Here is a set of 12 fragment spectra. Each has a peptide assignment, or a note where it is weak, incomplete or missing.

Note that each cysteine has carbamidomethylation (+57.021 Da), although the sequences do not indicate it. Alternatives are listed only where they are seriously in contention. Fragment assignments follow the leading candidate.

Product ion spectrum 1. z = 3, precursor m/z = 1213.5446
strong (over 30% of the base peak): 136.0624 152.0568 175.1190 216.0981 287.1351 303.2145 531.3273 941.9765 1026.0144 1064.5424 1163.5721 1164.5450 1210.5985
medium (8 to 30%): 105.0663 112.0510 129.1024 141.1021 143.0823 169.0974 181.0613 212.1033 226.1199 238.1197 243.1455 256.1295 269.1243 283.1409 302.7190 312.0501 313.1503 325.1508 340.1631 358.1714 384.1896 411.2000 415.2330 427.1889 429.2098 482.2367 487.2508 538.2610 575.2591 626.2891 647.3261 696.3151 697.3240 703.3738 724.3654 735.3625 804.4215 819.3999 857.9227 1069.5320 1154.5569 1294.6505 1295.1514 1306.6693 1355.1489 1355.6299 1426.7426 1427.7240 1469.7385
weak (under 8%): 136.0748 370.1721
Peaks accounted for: -
Ranked matches: no reliable match

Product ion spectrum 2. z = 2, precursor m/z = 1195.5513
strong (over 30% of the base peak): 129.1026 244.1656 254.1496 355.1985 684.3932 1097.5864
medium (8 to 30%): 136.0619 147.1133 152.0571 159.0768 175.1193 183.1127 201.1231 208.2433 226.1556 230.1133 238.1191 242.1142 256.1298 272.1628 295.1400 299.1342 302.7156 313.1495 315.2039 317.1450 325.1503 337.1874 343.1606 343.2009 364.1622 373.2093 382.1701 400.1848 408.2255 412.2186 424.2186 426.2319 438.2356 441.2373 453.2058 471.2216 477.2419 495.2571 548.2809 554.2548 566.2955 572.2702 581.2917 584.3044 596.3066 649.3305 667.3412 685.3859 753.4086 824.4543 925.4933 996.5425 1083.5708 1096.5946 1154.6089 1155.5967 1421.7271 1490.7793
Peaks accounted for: -
Ranked matches: no reliable match

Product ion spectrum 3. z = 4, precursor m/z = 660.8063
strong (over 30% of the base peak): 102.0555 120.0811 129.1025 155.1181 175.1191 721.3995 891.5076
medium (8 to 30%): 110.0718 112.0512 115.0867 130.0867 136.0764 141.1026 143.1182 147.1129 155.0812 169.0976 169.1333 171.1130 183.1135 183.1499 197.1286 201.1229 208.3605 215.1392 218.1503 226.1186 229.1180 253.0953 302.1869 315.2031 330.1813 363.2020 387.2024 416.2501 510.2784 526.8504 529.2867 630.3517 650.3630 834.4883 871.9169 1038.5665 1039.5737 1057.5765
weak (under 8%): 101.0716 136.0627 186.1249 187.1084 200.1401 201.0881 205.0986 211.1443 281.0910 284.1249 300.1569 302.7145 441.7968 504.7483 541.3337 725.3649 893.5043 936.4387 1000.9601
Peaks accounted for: -
Ranked matches: unidentified

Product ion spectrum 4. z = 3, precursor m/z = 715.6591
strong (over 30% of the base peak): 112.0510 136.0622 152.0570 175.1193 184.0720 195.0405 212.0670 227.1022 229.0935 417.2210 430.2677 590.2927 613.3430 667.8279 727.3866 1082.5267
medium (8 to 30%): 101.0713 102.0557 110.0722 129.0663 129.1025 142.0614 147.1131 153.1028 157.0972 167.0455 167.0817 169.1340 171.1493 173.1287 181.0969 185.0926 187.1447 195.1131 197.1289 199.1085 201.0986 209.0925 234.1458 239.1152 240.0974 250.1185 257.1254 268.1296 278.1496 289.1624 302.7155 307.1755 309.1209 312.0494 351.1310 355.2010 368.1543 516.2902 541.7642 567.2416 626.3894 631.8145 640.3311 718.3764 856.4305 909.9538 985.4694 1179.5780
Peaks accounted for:
y1	175.1193
y2	289.1624
y3	417.2210
y4	516.2902
y5	613.3430
y5++	307.1755
y6	727.3866
y7	856.4305
y8	985.4694
y9	1082.5267
y9++	541.7642
y10	1179.5780
y10++	590.2927
b2	229.0935
y11-H3PO4++	631.8145
y17-H3PO4++	909.9538
b2-NH3	212.0670
b3-NH3	309.1209
a2	201.0986
int. PS-CO	157.0972
int. PS-H2O	167.0817
int. PV-CO	169.1340
int. PS	185.0926
int. PP	195.1131
int. PV	197.1289
int. PE-CO	199.1085
int. PE-H2O	209.0925
int. PE	227.1022
int. PPEEN	567.2416
imm Q	101.0713
imm E	102.0557
Ranked matches:
1. NNPSTSALT(+79.97)PPEENPVQNR, probability 80%
2. NNPSTS(+79.97)ALTPPEENPVQNR, probability 10%
3. NNPS(+79.97)TSALTPPEENPVQNR, probability 5%
The peaks do not settle the modification site.

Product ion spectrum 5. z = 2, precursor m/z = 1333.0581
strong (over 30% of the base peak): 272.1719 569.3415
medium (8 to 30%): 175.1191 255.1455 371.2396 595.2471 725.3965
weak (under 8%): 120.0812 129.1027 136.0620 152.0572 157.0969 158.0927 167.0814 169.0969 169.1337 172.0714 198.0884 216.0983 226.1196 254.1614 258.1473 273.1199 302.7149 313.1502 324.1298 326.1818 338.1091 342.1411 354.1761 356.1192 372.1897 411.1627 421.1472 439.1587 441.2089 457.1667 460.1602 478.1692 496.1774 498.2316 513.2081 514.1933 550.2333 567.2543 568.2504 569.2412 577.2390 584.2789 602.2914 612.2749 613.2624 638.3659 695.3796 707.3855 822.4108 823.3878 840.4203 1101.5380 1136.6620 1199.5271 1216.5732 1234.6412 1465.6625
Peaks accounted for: -
Ranked matches: unidentified

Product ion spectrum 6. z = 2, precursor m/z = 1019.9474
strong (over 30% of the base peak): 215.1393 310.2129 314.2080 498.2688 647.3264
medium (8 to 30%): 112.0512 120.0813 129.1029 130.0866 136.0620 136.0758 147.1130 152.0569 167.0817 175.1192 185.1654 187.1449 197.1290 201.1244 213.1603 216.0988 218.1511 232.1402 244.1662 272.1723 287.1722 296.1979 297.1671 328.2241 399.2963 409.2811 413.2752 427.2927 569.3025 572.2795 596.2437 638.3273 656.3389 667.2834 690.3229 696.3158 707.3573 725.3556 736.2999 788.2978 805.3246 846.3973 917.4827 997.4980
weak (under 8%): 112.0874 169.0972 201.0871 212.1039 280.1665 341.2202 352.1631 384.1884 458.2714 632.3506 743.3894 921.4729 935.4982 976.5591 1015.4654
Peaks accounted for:
y1	147.1130
y2	218.1511
y5	596.2437
y6	667.2834
b2	215.1393
b3	328.2241
b4	427.2927
y1-H2O	129.1029
y1-NH3	130.0866
y2-NH3	201.1244
y3-H3PO4	287.1722
y5-H3PO4	498.2688
y6-H3PO4	569.3025
y7-H3PO4	656.3389
y7-H2O	736.2999
b2-H2O	197.1290
b3-H2O	310.2129
b4-H2O	409.2811
a2	187.1449
a4	399.2963
int. AP	169.0972
int. LV-CO	185.1654
int. PN	212.1039
int. LV	213.1603
int. TLV-H2O	296.1979
int. TLV	314.2080
int. TLVV	413.2752
Ranked matches:
1. LTLVVT(+79.97)NS(+79.97)PLSSAPNS(+79.97)AK, probability 60%
2. LTLVVTNS(+79.97)PLS(+79.97)SAPNS(+79.97)AK, probability 25%
3. LTLVVTNS(+79.97)PLSS(+79.97)APNS(+79.97)AK, probability 10%
The peaks do not settle the modification site.

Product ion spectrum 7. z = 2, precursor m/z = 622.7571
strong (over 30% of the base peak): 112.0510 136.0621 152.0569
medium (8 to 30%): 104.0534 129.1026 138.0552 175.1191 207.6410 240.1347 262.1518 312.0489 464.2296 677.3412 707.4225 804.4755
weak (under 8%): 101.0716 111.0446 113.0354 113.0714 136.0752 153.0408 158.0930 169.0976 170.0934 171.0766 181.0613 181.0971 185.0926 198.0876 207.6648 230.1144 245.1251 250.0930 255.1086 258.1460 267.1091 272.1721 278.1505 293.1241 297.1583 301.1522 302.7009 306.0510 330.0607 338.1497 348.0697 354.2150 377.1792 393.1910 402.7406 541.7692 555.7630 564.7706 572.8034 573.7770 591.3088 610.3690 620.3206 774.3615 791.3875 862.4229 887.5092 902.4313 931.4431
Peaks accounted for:
y1	175.1191
y2	262.1518
y3	393.1910
y4	464.2296
y6	620.3206
y7	677.3412
y8	791.3875
y9	862.4229
y1-NH3	158.0930
y2-NH3	245.1251
y8-NH3	774.3615
y10-H3PO4	931.4431
b2-H2O	198.0876
a1	101.0716
parent-H3PO4++	573.7770
imm M	104.0534
Ranked matches:
1. QSS(+79.97)ANGGVAMSR, probability 55%
2. QS(+79.97)SANGGVAMSR, probability 40%
The peaks do not settle the modification site.

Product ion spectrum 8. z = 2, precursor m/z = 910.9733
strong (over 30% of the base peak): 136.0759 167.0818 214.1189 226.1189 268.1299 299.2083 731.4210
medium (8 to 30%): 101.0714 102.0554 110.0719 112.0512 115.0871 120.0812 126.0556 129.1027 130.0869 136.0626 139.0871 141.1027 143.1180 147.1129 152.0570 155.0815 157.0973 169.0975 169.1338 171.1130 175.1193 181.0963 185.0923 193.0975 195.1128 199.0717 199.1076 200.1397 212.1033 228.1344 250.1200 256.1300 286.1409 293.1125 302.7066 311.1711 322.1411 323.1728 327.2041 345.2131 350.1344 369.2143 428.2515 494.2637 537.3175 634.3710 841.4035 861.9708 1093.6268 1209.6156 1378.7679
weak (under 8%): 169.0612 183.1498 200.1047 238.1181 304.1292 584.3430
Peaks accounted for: -
Ranked matches: no reliable match

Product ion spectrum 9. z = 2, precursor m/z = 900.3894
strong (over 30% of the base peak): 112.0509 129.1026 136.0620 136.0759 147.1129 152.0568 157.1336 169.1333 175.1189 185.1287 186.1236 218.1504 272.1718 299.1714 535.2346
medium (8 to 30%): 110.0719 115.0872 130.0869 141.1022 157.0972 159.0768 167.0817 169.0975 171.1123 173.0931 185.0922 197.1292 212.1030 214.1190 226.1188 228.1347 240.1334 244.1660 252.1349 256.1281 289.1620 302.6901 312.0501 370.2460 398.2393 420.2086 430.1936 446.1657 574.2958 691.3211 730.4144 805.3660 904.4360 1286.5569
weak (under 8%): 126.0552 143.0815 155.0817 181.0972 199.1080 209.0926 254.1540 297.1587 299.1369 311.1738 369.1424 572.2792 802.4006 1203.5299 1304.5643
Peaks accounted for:
y1	147.1129
y2	218.1504
y4	420.2086
y5	535.2346
y7	691.3211
y8	805.3660
y9	904.4360
b2	185.1287
b3	299.1714
b4	398.2393
y1-H2O	129.1026
y1-NH3	130.0869
y13-H3PO4	1304.5643
a2	157.1336
a4	370.2460
Ranked matches:
1. ALNVTS(+79.97)DDVNGVDSDAK, probability 55%
2. ALNVT(+79.97)SDDVNGVDSDAK, probability 40%
The peaks do not settle the modification site.

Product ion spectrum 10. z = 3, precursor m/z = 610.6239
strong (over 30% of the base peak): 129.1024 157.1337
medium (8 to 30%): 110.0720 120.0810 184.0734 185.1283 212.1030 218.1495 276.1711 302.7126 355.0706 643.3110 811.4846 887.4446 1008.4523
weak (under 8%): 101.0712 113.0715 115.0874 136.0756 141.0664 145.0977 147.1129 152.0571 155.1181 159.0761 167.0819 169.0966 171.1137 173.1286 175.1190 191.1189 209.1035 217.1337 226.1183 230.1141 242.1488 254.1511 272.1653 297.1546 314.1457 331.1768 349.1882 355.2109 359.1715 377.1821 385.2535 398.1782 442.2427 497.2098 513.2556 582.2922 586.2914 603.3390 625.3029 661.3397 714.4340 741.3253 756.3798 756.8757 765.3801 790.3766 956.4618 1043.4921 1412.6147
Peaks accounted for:
y1	147.1129
y2	218.1495
y3	355.2109
y4	442.2427
y6	586.2914
y7	643.3110
y8	790.3766
y9	887.4446
b2	185.1283
b3	242.1488
y1-H2O	129.1024
y7-H2O	625.3029
y10-H3PO4	956.4618
y11-H3PO4	1043.4921
a2	157.1337
int. GT-H2O	141.0664
int. GT	159.0761
int. LG	171.1137
int. HA	209.1035
int. GTA-H2O	212.1030
int. GTA	230.1141
int. LGT-H2O	254.1511
int. LGT	272.1653
int. FK	276.1711
int. PFGG	359.1715
int. GTAF	377.1821
imm H	110.0720
imm F	120.0810
Ranked matches:
1. ALGTAFKSS(+79.97)PFGGSSHAK, probability 85%
2. ALGTAFKS(+79.97)SPFGGSSHAK, probability 10%
The peaks do not settle the modification site.
Mods: phosphorylation on S9 | Mass error: -0.6 ppm

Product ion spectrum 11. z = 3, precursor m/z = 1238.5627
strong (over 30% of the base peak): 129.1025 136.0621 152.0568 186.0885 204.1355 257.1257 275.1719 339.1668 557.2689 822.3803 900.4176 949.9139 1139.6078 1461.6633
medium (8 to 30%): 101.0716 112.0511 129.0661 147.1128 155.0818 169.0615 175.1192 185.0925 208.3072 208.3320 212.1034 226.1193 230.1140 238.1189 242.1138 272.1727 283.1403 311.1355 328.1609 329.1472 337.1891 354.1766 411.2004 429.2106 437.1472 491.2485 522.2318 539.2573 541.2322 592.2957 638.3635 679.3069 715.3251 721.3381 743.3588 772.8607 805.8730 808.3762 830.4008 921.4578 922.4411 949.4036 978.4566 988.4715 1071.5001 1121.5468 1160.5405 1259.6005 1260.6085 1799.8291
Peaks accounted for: -
Ranked matches: no reliable match

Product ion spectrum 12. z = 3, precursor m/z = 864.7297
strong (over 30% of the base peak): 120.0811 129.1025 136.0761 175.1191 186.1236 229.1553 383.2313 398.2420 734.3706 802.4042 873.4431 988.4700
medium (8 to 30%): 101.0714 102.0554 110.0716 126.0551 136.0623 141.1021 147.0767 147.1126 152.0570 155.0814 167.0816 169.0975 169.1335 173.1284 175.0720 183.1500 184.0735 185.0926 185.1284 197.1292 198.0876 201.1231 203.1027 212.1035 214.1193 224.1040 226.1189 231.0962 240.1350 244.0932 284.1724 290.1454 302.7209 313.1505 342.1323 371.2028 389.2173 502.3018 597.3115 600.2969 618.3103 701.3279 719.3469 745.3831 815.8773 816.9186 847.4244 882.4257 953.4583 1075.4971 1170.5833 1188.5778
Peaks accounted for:
y1	175.1191
y2	290.1454
y3	389.2173
y4	502.3018
y6	745.3831
y7	802.4042
y8	873.4431
y9	988.4700
y11	1188.5778
b2	175.0720
b6	618.3103
b7	719.3469
b8	882.4257
b9	953.4583
y3-H2O	371.2028
y11-H2O	1170.5833
b3-H2O	244.0932
b6-H2O	600.2969
a2	147.0767
imm Q	101.0714
imm E	102.0554
imm Y	136.0761
Ranked matches:
1. SSSDKLTYAQS(+79.97)GVSIDAGNELVDR, probability 75%
2. SSSDKLTYAQSGVS(+79.97)IDAGNELVDR, probability 25%
The peaks do not settle the modification site.

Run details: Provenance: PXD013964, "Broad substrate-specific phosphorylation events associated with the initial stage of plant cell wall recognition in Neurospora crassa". Sample source (organism): Neurospora crassa. Spectra from Q Exactive.